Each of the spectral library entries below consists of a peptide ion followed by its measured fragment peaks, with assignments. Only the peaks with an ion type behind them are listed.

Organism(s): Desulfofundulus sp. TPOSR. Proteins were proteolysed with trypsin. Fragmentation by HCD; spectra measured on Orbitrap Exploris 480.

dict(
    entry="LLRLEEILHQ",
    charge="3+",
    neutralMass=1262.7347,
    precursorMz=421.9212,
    mzs=[102.056, 110.072, 130.051, 147.077, 199.182, 251.151, 270.195, 284.136, 364.239, 383.280, 397.221, 510.303, 510.781, 512.320, 519.294, 566.832, 575.836, 625.405, 639.350, 726.456, 754.451, 839.538, 849.524, 867.537, 980.618],
    intensities=[17, 92, 11, 30, 22, 21, 5, 58, 5, 9, 29, 16, 6, 18, 32, 20, 100, 19, 10, 10, 63, 14, 8, 58, 7],
    ion=["imm E", "imm H", "y1-NH3+", "y1+", "a2+", "int. LH", "int. LR", "y2+", "int. ILH", "b3+", "y3+", "y4+", "y8-NH3++", "int. LRLE", "y8++", "y9-H2O++", "y9++", "b5+", "y5+", "a6+", "b6+", "a7+", "b7-H2O+", "b7+", "b8+"]
)
Assignment confidence: 0.99

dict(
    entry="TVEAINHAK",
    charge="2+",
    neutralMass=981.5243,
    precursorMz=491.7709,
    mzs=[110.072, 129.103, 147.114, 173.129, 201.124, 209.104, 218.151, 229.119, 252.111, 323.147, 330.169, 355.210, 382.708, 391.712, 401.205, 436.233, 441.249, 452.231, 469.254, 582.339, 653.376, 747.381, 764.409, 765.399, 782.419],
    intensities=[2, 5, 2, 100, 29, 2, 2, 2, 2, 1, 5, 7, 9, 2, 2, 2, 3, 2, 9, 8, 20, 2, 12, 9, 67],
    ion=["imm H", "y1-H2O+", "y1+", "a2+", "b2+", "int. HA", "y2+", "int. VE", "int. NH", "int. NHA", "b3+", "y3+", "y7-H2O++", "y7++", "b4+", "int. AINH", "y8++", "y4-NH3+", "y4+", "y5+", "y6+", "b7-H2O+", "y7-H2O+", "b7+", "y7+"]
)
Assignment confidence: 0.99